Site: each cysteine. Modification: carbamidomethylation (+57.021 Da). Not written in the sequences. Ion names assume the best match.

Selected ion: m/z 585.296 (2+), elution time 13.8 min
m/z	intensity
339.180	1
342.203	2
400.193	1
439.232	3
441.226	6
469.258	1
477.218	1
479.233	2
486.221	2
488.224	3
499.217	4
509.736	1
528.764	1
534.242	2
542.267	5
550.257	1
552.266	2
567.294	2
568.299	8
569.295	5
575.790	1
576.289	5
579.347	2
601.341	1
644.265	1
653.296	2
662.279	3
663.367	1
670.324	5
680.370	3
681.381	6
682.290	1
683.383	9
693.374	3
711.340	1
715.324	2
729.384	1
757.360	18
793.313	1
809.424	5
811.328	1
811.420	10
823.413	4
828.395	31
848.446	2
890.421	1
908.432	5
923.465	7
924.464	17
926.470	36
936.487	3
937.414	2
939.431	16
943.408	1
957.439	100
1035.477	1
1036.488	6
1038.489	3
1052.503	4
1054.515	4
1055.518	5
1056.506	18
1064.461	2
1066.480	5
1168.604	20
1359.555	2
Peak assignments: 542.267 y4, 670.324 y5 +Q, 757.360 y6 +S, 828.395 y7 +A, 957.439 y8 +E, 1056.506 y9 +V, 528.764 y9²⁺, 342.203 b3 +LVE, 729.384 b7, 653.296 y5-NH3, 939.431 y8-H2O, 1038.489 y9-H2O, 576.289 parent-H2O²⁺
Interpretation: LVEASQTYMK (prob. 0.99)
PTMs: none
Molecular formula: C51H84N12O17S
Monoisotopic mass: 1168.5798 Da
Bonds covered: 7 of 9
Observed mass: 1168.577 Da
Stretches of unproven order: Y8-K10

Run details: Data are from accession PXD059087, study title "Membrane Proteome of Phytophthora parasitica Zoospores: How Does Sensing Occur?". Organism of origin: Phytophthora nicotianae. Sample details: material: zoospore flagella membrane fraction; time: zoospore stage; medium: V8 liquid medium, then 2% water agar for 7 days, zoospores released in water; extract: membrane-enriched (Mem-PER), SDS-PAGE gel band in-gel tryptic digest. Cleaved with trypsin. Instrument for these spectra: timsTOF Pro.